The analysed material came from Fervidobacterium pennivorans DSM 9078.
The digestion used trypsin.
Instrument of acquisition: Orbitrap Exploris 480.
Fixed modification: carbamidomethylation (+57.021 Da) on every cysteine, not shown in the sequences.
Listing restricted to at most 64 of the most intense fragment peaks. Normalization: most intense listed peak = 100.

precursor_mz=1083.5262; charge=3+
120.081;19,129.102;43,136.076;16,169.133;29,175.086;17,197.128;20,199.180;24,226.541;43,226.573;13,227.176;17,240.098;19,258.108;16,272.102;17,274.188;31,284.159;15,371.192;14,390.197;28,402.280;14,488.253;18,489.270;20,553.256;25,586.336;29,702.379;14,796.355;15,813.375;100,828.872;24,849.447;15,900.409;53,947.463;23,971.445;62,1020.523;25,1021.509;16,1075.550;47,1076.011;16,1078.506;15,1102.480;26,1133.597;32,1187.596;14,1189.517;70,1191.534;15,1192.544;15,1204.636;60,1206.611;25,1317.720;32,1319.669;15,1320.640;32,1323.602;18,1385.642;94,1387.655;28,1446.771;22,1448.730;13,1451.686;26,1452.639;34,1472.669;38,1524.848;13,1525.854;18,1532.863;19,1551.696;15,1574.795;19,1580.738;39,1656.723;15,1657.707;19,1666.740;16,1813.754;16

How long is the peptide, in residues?
Its length is 28 residues.

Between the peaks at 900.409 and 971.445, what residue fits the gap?
Here the gap is 71.036, a match for alanine (A) with its residue mass of 71.037.

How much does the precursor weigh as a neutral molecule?
3247.557 Da, which is the difference m/z − 1.00728 multiplied by 3.

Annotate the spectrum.
120.081,immonium F
129.102,y1-H2O
136.076,immonium Y
169.133,int(PV-CO)
197.128,int(PV)
240.098,int(EQ-H2O)
258.108,int(EQ)
284.159,int(SPV)
371.192,int(IEQ)
390.197,y3
488.253,b4
553.256,y4
702.379,b6
796.355,y6-NH3
813.375,y6
828.872,y14-H2O 2+
849.447,b7
900.409,y7
971.445,y8
1020.523,b9
1021.509,b18-H2O 2+
1102.480,y9
1133.597,b10
1187.596,b11-NH3
1189.517,y10
1204.636,b11
1317.720,b12
1385.642,y12
1446.771,b13
1472.669,y13
1656.723,y14-H2O
1657.707,y14-NH3

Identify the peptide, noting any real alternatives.
  KMIDTLFNGLAIEQW(ox)SPVSMASPYYNEK (99%)

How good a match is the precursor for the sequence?
Error -0.1 ppm vs. calculated m/z 1083.5263.

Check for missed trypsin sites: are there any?
1, C-terminal to K1.

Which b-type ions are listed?
b4, b6, b7, b9, b10, b11, b12 and b13.